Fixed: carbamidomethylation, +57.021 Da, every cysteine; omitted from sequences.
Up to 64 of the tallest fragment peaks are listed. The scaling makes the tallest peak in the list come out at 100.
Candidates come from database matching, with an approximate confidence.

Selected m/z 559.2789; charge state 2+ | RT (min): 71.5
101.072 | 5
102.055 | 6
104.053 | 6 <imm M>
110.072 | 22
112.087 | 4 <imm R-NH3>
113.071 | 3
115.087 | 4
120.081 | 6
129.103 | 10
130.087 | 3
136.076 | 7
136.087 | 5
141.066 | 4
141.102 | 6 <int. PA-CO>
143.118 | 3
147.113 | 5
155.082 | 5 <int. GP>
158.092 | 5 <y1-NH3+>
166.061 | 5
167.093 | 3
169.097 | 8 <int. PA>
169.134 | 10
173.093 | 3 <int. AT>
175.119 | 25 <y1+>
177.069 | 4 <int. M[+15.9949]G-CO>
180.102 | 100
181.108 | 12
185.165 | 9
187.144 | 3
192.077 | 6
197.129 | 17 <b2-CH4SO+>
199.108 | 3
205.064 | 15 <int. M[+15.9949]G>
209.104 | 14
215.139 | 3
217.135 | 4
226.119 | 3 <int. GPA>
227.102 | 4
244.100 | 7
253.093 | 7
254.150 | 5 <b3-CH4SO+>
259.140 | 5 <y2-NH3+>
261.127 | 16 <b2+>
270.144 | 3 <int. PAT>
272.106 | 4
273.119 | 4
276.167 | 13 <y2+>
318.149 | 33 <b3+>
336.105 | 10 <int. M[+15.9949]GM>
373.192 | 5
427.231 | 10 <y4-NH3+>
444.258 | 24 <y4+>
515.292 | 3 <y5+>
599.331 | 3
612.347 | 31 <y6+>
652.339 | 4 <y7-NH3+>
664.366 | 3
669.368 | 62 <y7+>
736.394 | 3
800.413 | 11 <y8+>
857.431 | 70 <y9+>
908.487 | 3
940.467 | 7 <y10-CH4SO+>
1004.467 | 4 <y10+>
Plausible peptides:
#1 IM[+15.9949]GMGPAPATR, probability 99%
Modified residues: oxidation on M2 | Molecular formula: C46H80N14O14S2 | Explained intensity: 58% | Bond coverage: 9 of 10 | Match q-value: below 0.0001 | From protein: Beta-ketoadipyl-CoA thiolase (pcaF, A0ABR4RCN1) | Taxon: Bordetella bronchiseptica | Order not fixed by the main ion series: P8-A9

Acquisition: Taxon: Bordetella bronchiseptica. The sample: material: cells; medium: Stainer-Scholte medium. The proteins had been digested by trypsin. The instrument in this experiment was Q Exactive.